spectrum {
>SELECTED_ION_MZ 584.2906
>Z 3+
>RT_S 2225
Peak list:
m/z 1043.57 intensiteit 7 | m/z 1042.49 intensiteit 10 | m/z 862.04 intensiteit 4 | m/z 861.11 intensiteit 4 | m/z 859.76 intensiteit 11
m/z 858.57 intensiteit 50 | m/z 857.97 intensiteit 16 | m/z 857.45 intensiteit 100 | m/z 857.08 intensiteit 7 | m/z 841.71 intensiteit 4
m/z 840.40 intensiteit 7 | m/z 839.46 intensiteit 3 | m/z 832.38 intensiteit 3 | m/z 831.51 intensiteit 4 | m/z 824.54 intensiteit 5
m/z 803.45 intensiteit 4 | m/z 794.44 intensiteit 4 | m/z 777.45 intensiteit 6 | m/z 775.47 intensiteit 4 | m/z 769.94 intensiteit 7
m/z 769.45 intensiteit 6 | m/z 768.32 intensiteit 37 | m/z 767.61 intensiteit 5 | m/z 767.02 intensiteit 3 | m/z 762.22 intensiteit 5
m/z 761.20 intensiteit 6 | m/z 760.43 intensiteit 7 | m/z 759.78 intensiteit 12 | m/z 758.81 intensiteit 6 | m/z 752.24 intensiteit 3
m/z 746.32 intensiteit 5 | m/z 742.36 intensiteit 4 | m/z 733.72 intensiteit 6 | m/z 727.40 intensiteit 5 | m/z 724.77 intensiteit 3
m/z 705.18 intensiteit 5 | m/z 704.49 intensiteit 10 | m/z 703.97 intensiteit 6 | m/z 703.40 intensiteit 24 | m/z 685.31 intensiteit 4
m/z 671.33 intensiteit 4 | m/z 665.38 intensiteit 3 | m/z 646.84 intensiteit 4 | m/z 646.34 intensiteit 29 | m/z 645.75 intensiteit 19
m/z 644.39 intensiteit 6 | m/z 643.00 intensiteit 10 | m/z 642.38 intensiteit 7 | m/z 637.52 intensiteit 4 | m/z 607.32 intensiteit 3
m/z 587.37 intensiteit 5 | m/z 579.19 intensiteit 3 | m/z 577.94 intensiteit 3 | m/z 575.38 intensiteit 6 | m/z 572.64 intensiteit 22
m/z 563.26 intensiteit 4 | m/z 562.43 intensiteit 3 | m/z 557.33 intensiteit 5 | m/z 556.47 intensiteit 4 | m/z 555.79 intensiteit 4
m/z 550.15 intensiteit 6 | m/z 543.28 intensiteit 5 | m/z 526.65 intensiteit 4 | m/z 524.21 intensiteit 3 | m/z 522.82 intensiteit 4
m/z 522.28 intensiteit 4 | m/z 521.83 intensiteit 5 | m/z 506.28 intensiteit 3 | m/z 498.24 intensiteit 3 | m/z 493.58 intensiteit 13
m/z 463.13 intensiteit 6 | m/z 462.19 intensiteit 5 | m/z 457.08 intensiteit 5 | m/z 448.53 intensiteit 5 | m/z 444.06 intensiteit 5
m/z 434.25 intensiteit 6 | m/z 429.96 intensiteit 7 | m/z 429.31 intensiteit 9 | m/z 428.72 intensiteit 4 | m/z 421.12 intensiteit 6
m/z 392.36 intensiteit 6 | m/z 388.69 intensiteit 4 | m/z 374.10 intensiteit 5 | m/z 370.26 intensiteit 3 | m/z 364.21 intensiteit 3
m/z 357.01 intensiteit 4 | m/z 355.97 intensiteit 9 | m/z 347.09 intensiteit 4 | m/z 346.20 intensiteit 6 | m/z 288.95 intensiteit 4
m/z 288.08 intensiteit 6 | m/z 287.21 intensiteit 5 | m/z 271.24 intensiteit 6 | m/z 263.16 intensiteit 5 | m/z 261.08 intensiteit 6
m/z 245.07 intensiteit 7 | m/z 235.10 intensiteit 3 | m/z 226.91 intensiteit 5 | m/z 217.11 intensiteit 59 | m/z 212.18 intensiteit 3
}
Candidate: SEEDFTGKPGQSTVLR 99%
Modified residues: none
Molecular formula: C74H119N21O28
Precursor mass error: -1.9 ppm
Backbone bonds with an ion: 10 of 15
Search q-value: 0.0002
Neutral mass: 1749.850 Da
Cleavage: one end was not made by the enzyme
Explained peaks: b2 = 217.11, b3 = 346.20, y8²⁺ = 429.31, y9²⁺ = 493.58, y5-H2O = 557.33, y11²⁺ = 572.64, y5 = 575.38, y12²⁺ = 646.34, y6 = 703.40, y7-H2O = 742.36, y7 = 760.43, y14²⁺ = 768.32, y8 = 857.45, y10 = 1042.49, y10 M+1 = 1043.57

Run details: Sample from Arabidopsis thaliana. Sample conditions: genotype: DCS6 overexpression (YFP tag); treatment: immunoprecipitation bait DCS6 (YFP tag). Proteins were subjected to digestion with trypsin. The peptide ions were fragmented by HCD; the mass spectrometer was Orbitrap Fusion. Fragment m/z values are accurate only to about 0.5.